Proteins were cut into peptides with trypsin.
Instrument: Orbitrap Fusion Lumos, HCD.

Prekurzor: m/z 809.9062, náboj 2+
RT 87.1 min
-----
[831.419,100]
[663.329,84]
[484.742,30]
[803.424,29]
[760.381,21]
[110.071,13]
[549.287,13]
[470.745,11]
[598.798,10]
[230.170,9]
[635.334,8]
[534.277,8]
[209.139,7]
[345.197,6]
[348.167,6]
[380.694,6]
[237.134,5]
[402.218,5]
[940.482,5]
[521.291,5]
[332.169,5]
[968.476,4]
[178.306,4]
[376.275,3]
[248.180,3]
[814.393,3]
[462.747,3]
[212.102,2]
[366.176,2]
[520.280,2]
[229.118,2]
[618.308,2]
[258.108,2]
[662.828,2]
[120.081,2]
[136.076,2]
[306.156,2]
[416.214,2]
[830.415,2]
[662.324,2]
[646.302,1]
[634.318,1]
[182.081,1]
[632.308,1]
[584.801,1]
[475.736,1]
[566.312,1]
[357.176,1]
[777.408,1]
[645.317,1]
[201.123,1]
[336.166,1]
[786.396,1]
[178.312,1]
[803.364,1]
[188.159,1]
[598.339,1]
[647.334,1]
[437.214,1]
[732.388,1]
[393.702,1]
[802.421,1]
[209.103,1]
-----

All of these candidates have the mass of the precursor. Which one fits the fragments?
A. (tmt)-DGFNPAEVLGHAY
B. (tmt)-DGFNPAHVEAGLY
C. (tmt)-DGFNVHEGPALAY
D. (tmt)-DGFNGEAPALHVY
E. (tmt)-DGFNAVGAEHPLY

B fits best.

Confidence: secure
Labelled peaks: y(1) +Y at 182.08 | b(1) +(tmt)-D at 345.20 | b(2) +G at 402.22 | b(3) +F at 549.29 | b(4) +N at 663.33 | b(5) +P at 760.38 | b(6) +A at 831.42 | b(7) +H at 968.48 | b(7)^2 at 484.74 | b(8)^2 +V at 534.28 | b(9)^2 +E at 598.80 | b(10)^2 +A at 634.32 | b(11)^2 +G at 662.83 | b(4)-H2O at 645.32 | b(4)-NH3 at 646.30 | b(6)-NH3 at 814.39 | b(7)-H2O^2 at 475.74 | a(3) at 521.29 | a(4) at 635.33 | a(5) at 732.39 | a(6) at 803.42 | a(7) at 940.48 | internal VE-CO at 201.12 | internal AH at 209.10 | internal HV-CO at 209.14 | internal NP at 212.10 | internal VE at 229.12 | internal HV at 237.13 | internal EAG at 258.11 | internal PAH at 306.16 | internal HVE-H2O at 348.17 | internal VEAG at 357.18 | internal HVE at 366.18 | internal AHVE at 437.21 | H immonium at 110.07 | F immonium at 120.08 | Y immonium at 136.08 | cleaved tag at 230.17